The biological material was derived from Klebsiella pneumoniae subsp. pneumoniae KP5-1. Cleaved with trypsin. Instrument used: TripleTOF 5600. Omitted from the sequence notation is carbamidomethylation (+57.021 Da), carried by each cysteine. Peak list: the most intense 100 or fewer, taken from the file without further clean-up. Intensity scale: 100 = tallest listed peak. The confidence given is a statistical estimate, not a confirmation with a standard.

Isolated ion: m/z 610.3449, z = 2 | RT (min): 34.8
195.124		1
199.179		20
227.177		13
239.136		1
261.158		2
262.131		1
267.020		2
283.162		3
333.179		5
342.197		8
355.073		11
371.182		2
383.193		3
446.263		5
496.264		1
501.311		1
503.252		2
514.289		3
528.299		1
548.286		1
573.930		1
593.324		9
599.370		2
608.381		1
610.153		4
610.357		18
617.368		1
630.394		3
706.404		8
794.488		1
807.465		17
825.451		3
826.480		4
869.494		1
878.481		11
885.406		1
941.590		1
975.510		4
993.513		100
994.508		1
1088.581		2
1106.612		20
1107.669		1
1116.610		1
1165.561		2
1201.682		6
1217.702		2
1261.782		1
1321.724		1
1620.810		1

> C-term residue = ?
K (lysine).

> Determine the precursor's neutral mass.
The value is 1218.675 Da, the product of (m/z − 1.00728) and 2.

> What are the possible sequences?
ILDATIFLADK 0.99

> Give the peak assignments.
a2 (199.179); b2 (227.177); internal IF (261.158); y2 (262.131); y3 (333.179); b3 (342.197); y4 (446.263); b5-H2O (496.264); b5 (514.289); y5 (593.324); precursor^2+ (610.357); y6 (706.404); y7 (807.465); b8-H2O (869.494); y8 (878.481); y9-H2O (975.510); y9 (993.513); y9 iso1 (994.508); y10-H2O (1088.581); y10 (1106.612)

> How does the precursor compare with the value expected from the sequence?
Referenced to the computed m/z of 610.3503, the error is -8.8 ppm.

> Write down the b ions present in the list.
b2, b3 and b5.